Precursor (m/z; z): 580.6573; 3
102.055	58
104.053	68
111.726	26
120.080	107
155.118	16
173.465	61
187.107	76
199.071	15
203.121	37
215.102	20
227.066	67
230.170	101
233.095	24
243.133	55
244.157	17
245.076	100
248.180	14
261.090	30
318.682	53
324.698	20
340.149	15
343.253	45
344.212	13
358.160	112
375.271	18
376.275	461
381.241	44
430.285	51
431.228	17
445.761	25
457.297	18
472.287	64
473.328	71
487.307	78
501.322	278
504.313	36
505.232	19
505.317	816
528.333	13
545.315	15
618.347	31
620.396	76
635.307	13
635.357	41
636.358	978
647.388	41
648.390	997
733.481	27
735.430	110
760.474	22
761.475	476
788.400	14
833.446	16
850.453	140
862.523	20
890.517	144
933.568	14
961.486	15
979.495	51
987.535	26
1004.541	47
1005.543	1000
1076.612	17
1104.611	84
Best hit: [TMT6plex]-LSAFLEDVMEK[TMT6plex] 99%
PTMs: a TMT 6/10/11-plex tag on the N-terminus and a TMT 6/10/11-plex tag on K11
Molecular formula: C73[13C]8H132N14[15N]2O23S
Monoisotopic mass: 1738.9581 Da
Precursor mass error: -4.6 ppm
Cleavages seen: 10 of 10
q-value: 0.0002
Protein's organism: Chaetomium thermophilum
Neutral mass: 1738.950 Da
Order not fixed by the main ion series: none
Ions assigned: 1005.54 -> b7, 648.39 -> b4, 636.36 -> y3, 505.32 -> y2, 761.48 -> b5, 376.28 -> y1, 501.32 -> b3, 890.52 -> b6, 850.45 -> y5, 358.16 -> int. LED, 735.43 -> y4, 120.08 -> Imm-F, 230.17 -> intact tag, 245.08 -> int. ED, 1104.61 -> b8, 487.31 -> y2-H2O, 620.40 -> a4, 187.11 -> int. DV-CO, 473.33 -> a3, 104.05 -> Imm-M, 227.07 -> int. ED-H2O, 102.06 -> Imm-E, 243.13 -> int. LE, 318.68 -> y3 2+, 979.50 -> y6, 430.29 -> b2, 343.25 -> b1, 618.35 -> y3-H2O, 261.09 -> int. ME, 733.48 -> a5, 987.54 -> b7-H2O, 233.10 -> int. ME-CO, 215.10 -> int. DV, 862.52 -> a6, 505.23 -> int. FLED, 244.16 -> y2-H2O 2+, 1076.61 -> a8, 961.49 -> y6-H2O, 340.15 -> int. LED-H2O

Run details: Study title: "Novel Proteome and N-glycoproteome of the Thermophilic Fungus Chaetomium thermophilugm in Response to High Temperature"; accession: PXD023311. The sample under study is from Thermochaetoides thermophila. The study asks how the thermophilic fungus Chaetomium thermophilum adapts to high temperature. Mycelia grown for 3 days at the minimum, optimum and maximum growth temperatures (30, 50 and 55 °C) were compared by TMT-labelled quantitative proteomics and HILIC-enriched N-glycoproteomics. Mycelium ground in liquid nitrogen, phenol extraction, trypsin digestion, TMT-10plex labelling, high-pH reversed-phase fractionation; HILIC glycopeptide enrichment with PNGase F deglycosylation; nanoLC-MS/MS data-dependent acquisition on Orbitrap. The sample: strain: CGMCC 3.17990; material: mycelium; medium: CCM medium; time: 3 days growth; temperature: 30, 50 and 55 °C mixed in one TMT set; fraction: 3. Enzyme: trypsin. Instrument = Q Exactive Plus; fragmentation = HCD.